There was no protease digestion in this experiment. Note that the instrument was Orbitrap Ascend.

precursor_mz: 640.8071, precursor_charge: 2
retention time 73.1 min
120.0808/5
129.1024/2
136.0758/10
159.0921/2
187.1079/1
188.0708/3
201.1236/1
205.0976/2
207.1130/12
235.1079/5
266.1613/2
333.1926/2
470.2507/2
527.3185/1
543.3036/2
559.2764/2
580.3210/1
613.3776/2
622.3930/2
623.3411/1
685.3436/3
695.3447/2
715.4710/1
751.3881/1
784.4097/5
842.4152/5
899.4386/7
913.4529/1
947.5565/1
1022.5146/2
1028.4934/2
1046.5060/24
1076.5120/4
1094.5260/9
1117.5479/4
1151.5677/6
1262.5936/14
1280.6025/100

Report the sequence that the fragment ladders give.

The uncharged mass of the precursor at m/z 640.8071 (2+) is 1279.600 Da.

y-ion series, C-terminus onward, starting at 19.018 (water plus a proton):
y1 205.0976: +186.0798 = W
y2 333.1926: +128.0950 = K
y3 470.2507: +137.0581 = H
y5 685.3436: +215.0929 = possibly N + T, or Q + S
y6 784.4097: +99.0661 = V
y7 899.4386: +115.0289 = D
y8 1046.5060: +147.0674 = F
y9 1117.5479: +71.0419 = A
What remains between the final y ion and the whole peptide (MH+)? 163.06 = Y

b series, N-terminal residue first, counted from a proton (1.007):
b2 235.1079: +234.1006 = possibly A + Y, or F + S, or H + P
b? 1076.5120: +841.4041 = unidentified residues
Final b -> MH+ less water: 186.08 = W

What the steps support is YAFDV<215.0929>HKW; they leave the rest open.

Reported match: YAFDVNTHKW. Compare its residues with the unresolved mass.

- NT: calculated 215.091, observed 215.0929
The whole peptide comes to 1279.599 Da, against 1279.600 measured.

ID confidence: near certain
Peak assignments:
120.08 immonium F
136.08 immonium Y
159.09 immonium W
205.10 y(1)
207.11 a(2)
235.11 b(2)
333.19 y(2)
470.25 y(3)
559.28 y(9)++
685.34 y(5)
784.41 y(6)
899.44 y(7)
1028.49 y(8)-H2O
1046.51 y(8)
1076.51 b(9)
1117.55 y(9)
1280.60 precursor